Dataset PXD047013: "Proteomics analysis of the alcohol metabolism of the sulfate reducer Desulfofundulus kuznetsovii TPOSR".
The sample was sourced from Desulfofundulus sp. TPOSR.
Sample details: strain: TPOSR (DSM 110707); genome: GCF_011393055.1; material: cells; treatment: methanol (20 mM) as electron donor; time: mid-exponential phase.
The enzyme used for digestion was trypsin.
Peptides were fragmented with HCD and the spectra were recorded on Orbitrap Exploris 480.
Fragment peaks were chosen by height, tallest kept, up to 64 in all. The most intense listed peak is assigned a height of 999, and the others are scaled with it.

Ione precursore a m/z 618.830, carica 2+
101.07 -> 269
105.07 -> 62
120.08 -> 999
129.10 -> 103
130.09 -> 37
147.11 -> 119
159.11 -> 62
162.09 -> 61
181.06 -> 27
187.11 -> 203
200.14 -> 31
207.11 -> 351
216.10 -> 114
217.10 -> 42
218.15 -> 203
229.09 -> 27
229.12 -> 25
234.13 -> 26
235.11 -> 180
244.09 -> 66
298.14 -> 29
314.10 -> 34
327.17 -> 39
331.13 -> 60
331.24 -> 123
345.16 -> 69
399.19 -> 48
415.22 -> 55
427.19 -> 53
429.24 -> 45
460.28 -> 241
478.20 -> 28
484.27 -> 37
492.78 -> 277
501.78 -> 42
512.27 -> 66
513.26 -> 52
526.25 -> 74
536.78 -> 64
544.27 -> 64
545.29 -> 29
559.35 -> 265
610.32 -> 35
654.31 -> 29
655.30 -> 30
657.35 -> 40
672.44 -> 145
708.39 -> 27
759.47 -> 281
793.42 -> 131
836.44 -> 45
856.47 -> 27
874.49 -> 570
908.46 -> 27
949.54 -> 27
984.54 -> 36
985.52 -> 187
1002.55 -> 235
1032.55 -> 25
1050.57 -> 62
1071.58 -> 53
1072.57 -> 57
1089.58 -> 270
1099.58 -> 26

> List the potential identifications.
1. FSQDSLVEIAK: very high

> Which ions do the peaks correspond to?
147.11 → y1 +K
218.15 → y2 +A
331.24 → y3 +I
460.28 → y4 +E
559.35 → y5 +V
672.44 → y6 +L
759.47 → y7 +S
874.49 → y8 +D
1002.55 → y9 +Q
501.78 → y9++
1089.58 → y10 +S
545.29 → y10++
235.11 → b2 +FS
478.20 → b4 +QD
129.10 → y1-H2O
130.09 → y1-NH3
200.14 → y2-H2O
429.24 → y8-NH3++
984.54 → y9-H2O
985.52 → y9-NH3
492.78 → y9-H2O++
1071.58 → y10-H2O
536.78 → y10-NH3++
217.10 → b2-H2O
345.16 → b3-H2O
207.11 → a2
610.32 → prec-NH3++
216.10 → int. SQ
229.12 → int. VE
244.09 → int. QD
331.13 → int. SQD
415.22 → int. DSLV
101.07 → Q immonium
120.08 → F immonium
1072.57 → y10-H2O iso1

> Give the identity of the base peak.
The signal at m/z 120.08 corresponds to F immonium, namely the immonium ion of phenylalanine.

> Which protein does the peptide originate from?
ATP-dependent protease ATPase subunit HslU (hslU, A0A6N7IMP7, Desulfofundulus thermobenzoicus), residues 390 to 400; it is shared, with other genes numbering 1.